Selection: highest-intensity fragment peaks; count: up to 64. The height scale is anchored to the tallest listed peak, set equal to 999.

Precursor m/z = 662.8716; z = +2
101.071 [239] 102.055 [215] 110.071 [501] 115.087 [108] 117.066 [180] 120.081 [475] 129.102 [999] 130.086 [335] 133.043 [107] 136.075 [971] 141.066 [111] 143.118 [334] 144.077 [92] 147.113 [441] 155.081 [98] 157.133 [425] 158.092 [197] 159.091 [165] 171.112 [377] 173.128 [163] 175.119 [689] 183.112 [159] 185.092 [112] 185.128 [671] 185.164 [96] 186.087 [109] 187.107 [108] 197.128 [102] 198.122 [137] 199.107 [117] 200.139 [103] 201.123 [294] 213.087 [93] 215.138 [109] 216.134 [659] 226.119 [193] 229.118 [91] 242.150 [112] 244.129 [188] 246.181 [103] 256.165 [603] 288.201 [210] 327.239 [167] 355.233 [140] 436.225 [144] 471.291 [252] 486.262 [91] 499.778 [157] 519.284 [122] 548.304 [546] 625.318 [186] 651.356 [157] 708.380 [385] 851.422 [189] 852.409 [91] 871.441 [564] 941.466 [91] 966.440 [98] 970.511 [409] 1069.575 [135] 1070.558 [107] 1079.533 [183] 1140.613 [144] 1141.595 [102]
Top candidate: ALAVVYGPHEIR (secure, 99%)
Calculated mass: 1323.7299 Da
Precursor error: -1.0 ppm
Share of listed intensity explained: 47%
Source protein: Exosome complex component RRP41 (EXOSC4, Q9NPD3)
Location: 48-59
Fragment ions: 102.055 imm E; 110.071 imm H; 136.075 imm Y; 143.118 internal AV-CO; 155.081 internal GP; 157.133 a2; 158.092 y1-NH3; 171.112 internal AV; 175.119 y1; 185.128 b2; 256.165 b3; 288.201 y2; 327.239 a4; 355.233 b4; 436.225 y7(2+); 651.356 y5; 708.380 y6; 871.441 y7; 970.511 y8; 1069.575 y9; 1140.613 y10

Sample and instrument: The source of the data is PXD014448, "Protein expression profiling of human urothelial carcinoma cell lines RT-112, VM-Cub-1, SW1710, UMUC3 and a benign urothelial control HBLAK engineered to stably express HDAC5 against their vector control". The sample was sourced from Homo sapiens. Conditions of this sample: strain: HBLAK; material: cultured cells; genotype: empty vector control; health: benign urothelial; medium: CnT-Prime epithelial culture medium. Proteins were digested with trypsin. Setup: Q Exactive, HCD.